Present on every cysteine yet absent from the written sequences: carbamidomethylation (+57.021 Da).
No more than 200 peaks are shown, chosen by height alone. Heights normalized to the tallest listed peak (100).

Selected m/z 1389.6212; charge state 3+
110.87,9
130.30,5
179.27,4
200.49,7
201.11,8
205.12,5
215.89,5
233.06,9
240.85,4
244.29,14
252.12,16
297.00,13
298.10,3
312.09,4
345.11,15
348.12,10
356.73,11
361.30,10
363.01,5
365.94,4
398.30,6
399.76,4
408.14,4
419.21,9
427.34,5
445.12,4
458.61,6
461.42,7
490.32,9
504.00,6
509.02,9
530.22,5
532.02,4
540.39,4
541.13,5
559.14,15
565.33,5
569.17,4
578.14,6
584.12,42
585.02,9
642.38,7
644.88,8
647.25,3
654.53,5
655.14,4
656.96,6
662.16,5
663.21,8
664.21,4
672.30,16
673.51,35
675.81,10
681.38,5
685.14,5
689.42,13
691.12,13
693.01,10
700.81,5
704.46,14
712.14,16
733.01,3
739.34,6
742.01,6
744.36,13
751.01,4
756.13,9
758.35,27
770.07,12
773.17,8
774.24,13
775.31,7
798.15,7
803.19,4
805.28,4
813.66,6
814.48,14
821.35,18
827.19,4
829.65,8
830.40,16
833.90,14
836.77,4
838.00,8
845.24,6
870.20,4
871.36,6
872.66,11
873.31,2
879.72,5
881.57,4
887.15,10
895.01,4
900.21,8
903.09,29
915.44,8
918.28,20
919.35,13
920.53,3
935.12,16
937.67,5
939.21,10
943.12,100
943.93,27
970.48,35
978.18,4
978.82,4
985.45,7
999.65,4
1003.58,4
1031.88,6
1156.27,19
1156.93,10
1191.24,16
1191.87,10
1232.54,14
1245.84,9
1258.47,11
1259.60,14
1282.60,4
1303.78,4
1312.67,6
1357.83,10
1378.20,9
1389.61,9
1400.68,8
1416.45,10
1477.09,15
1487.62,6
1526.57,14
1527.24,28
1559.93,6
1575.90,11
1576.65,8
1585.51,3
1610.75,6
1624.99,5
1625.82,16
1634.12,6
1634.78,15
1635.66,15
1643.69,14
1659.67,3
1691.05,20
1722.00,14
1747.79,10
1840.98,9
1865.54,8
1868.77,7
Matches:
1. ISIFDNLDVVS[Phospho]EDEEAPEEAPENGSNKENTETPAATPK	90%
Theoretical neutral mass: 4165.8376 Da
Error: +1.0 ppm
Source protein: Peregrin (Brpf1, B2RRD7)
Protein positions: 110-147
Organism: Mus musculus
Precursor neutral mass: 4165.842 Da
Residues the ladder does not order: I1-S2, I3-L7, V9-E12, D13-E15, P17-A20, P21-G24, N26-N29, T36-K38
Annotated peaks:
- y3, 345.11
- y6, 584.12
- y7, 685.14
- y8, 814.48
- y9, 915.44
- y13, 1400.68
- y13^2, 700.81
- y14, 1487.62
- y14^2, 744.36
- y18^2, 943.12
- y22^2, 1156.27
- y23^2, 1191.24
- y26^2, 1378.20
- y30^2, 1624.99
- b2, 201.11
- b7, 803.19
- b8, 918.28
- b33^2, 1840.98
- y28-98^2, 1477.09
- b8-18, 900.21
- b22-18^2, 1245.84
- y5^2 or y2, 244.29
- y29^2 or y30-98^2, 1575.90
- y6 isotope, 585.02
- b8 isotope, 919.35

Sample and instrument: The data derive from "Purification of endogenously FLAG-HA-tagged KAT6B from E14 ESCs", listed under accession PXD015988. Sample from Mus musculus. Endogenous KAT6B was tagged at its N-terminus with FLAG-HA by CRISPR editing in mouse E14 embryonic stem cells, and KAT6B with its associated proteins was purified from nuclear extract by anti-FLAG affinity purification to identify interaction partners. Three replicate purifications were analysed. Recorded for this sample: strain: E14 embryonic stem cells; material: nuclear extract; genotype: endogenous N-terminal FLAG-HA-tagged Kat6b; treatment: FLAG affinity purification, bait KAT6B; extract: anti-FLAG pull-down eluate, in-gel trypsin digest. Protein cleavage by trypsin. Run on Orbitrap Fusion Lumos, fragmented with HCD. Expect fragment mass errors of up to 0.5 m/z.